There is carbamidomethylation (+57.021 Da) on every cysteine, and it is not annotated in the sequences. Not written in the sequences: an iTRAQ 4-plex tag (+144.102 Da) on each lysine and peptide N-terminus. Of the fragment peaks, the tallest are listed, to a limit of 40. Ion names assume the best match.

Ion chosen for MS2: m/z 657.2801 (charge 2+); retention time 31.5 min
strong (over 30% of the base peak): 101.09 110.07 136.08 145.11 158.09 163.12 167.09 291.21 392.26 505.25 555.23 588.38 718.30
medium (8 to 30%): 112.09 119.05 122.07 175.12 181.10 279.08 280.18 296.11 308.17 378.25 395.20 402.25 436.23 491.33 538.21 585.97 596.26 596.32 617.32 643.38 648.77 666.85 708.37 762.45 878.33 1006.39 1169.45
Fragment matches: immonium R-NH3 (112.09), immonium Y (136.08), cleaved tag (145.11), y1-NH3 (158.09), y1 (175.12), a1 (280.18), b1 (308.17), y3 (395.20), b2 (436.23), y4-NH3 (538.21), y4 (555.23), b3 (596.26), prec-NH3++ (648.77), y5 (718.30), y6 (878.33), y7 (1006.39)
Sequences that fit: {"YQCYCYGR": "99%"}
Mods: only the fixed ones; Molecular formula: C54[13C]3H80N15[15N]O16S2; Precursor error: +0.4 ppm; Intensity explained: 39%; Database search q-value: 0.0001; Protein's organism: Homo sapiens; Observed mass: 1312.546 Da; Residues the ladder does not order: Y6-G7

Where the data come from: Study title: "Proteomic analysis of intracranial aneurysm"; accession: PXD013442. Material from Homo sapiens was analysed. The sample: material: brain vessel tissue; groups in itraq mix: control and three intracranial aneurysm subgroups (pooled). The digestion used trypsin. The instrument in this experiment was LTQ Orbitrap; ions were fragmented by HCD.